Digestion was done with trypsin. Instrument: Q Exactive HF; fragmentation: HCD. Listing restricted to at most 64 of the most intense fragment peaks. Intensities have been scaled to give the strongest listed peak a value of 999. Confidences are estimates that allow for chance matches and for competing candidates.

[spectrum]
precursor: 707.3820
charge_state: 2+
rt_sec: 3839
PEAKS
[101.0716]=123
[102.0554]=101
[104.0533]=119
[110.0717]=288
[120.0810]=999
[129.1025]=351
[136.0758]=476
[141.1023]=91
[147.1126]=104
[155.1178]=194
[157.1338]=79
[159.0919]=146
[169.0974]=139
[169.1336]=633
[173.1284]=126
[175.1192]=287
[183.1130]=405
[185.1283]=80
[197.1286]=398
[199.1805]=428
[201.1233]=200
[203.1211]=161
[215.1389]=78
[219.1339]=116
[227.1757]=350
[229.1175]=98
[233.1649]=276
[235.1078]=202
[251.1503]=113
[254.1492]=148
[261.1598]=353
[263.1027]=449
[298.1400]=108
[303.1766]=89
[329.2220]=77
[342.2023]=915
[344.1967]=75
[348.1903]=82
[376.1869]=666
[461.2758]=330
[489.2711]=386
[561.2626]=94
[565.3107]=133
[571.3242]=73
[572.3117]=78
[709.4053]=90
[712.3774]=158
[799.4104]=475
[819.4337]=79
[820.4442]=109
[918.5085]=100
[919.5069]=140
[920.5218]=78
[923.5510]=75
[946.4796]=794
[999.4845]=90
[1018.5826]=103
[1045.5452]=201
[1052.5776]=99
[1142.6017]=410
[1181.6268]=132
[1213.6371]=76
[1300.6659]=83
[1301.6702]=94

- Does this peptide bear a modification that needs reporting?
  Nope.

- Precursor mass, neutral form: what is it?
  (m/z − 1.00728) × 2 = 1412.749 Da.

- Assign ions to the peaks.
  175.12	y1 +R
565.31	y4 +YLN
712.38	y5 +F
799.41	y6 +S
946.48	y7 +F
1045.55	y8 +V
1142.60	y9 +P
1213.64	y10 +A
1300.67	y11 +S
201.12	b2 +IS
183.11	b2-H2O
254.15	b3-H2O
173.13	a2
344.20	PVF internal
120.08	imm. F
136.08	imm. Y
1301.67	y11 isotope

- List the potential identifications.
  ISAPVFSFYLNR
ID confidence: 0.99

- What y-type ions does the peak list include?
  y1, y4, y5, y6, y7, y8, y9, y10 and y11.

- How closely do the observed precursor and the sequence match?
  The theoretical value, m/z 707.3799, yields a relative error of +3.0 ppm.